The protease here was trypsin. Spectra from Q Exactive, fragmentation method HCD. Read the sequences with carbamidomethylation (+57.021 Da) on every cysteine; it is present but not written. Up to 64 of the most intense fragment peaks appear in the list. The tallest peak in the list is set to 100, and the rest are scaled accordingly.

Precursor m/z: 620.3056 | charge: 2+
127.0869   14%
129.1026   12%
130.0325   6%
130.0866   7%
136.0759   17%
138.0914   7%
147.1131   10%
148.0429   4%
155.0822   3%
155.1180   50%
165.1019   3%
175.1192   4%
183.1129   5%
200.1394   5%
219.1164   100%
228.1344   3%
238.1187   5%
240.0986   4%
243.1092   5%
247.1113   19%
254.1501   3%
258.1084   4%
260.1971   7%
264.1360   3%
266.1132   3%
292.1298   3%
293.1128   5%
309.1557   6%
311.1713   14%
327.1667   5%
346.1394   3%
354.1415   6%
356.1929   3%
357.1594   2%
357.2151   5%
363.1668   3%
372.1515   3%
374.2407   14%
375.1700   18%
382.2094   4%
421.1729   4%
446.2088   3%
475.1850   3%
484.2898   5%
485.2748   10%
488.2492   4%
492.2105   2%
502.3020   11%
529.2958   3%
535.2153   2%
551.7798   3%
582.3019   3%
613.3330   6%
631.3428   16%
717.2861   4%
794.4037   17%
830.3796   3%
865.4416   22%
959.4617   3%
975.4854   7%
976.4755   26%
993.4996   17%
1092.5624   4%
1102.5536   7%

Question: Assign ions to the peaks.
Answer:
* 147.11 = y1
* 260.20 = y2
* 374.24 = y3
* 502.30 = y4
* 631.34 = y5
* 794.40 = y6
* 865.44 = y7
* 993.50 = y8
* 1092.56 = y9
* 247.11 = b2
* 375.17 = b3
* 446.21 = b4
* 129.10 = y1-H2O
* 130.09 = y1-NH3
* 357.22 = y3-NH3
* 484.29 = y4-H2O
* 485.27 = y4-NH3
* 613.33 = y5-H2O
* 975.49 = y8-H2O
* 976.48 = y8-NH3
* 488.25 = y8-H2O²⁺
* 183.11 = b2-CH4SO
* 311.17 = b3-CH4SO
* 357.16 = b3-H2O
* 382.21 = b4-CH4SO
* 219.12 = a2
* 200.14 = internal-VQ-CO
* 228.13 = internal-VQ
* 240.10 = internal-EQ-H2O
* 243.11 = internal-QN
* 258.11 = internal-EQ
* 293.11 = internal-YE
* 354.14 = internal-EQN-H2O
* 356.19 = internal-QNL
* 363.17 = internal-QAY
* 372.15 = internal-EQN
* 421.17 = internal-YEQ
* 492.21 = internal-QAYE
* 535.22 = internal-YEQN
* 136.08 = immonium Y

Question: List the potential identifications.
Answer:
  M(ox)VQAYEQNLK 99%

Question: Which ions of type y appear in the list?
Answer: y1, y2, y3, y4, y5, y6, y7, y8 and y9.

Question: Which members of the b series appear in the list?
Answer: b2, b3 and b4.

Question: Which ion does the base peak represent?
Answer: The peak at m/z 219.1164 is the ion a2, which here means the first 2 residues (MV), charge 1+, minus CO.

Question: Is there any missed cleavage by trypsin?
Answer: No, none.